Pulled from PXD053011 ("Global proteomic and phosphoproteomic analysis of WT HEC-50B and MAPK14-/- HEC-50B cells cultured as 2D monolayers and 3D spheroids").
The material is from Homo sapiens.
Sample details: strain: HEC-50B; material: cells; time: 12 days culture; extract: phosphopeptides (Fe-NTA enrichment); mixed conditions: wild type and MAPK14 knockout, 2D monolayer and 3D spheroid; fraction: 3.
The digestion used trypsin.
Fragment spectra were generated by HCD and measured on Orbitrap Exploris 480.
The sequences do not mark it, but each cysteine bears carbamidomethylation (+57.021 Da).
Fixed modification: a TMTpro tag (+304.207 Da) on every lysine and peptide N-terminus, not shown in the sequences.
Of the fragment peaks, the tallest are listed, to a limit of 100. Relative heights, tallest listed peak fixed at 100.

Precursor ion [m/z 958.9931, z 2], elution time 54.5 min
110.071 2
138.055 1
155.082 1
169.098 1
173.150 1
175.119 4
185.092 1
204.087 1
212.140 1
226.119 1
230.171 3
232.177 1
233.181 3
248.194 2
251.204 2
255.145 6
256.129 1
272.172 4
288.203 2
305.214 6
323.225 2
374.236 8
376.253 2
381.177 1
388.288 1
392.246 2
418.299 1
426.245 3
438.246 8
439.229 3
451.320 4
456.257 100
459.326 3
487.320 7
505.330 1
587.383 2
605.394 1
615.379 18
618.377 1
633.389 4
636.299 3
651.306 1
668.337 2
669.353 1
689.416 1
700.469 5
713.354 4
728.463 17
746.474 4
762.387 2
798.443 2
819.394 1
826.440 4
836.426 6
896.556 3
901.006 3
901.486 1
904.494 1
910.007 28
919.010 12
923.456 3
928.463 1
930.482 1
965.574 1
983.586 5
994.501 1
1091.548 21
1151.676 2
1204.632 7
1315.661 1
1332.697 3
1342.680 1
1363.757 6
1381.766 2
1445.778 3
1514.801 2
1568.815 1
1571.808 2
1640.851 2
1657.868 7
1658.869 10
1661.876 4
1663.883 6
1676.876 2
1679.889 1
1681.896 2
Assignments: int(PA) (169.098), y1 (175.119), int(SP) (185.092), y2-NH3 (255.145), int(PAS) (256.129), y2 (272.172), tag ion (305.214), int(PAPD) (381.177), y4-H2O (438.246), y4-NH3 (439.229), y4 (456.257), b2-H3PO4 (487.320), b3-H3PO4 (615.379), y6-NH3 (651.306), y6 (668.337), b3 (713.354), b4-H3PO4 (728.463), a4 (798.443), y8-NH3 (819.394), b4 (826.440), y8 (836.426), b6-H3PO4 (896.556), prec-H3PO4++ (910.007), y9 (923.456), b7-H3PO4 (983.586), y10 (994.501), y11 (1091.548), b9-H3PO4 (1151.676), y12 (1204.632), y13-NH3 (1315.661), y13 (1332.697), b11-H3PO4 (1363.757), y14 (1445.778)
Call: S[Phospho]LQLPASPAPDPSPR, firm
Mods: phosphorylation on S1
Molecular formula: C75[13C]7H135N20[15N]2O28P
Calculated mass: 1915.9729 Da
Explained intensity: 67%
Cleavages seen: 11 of 14
Protein match: Pleckstrin homology domain-containing family A member 6 (PLEKHA6, Q9Y2H5)
Position in protein: 842-856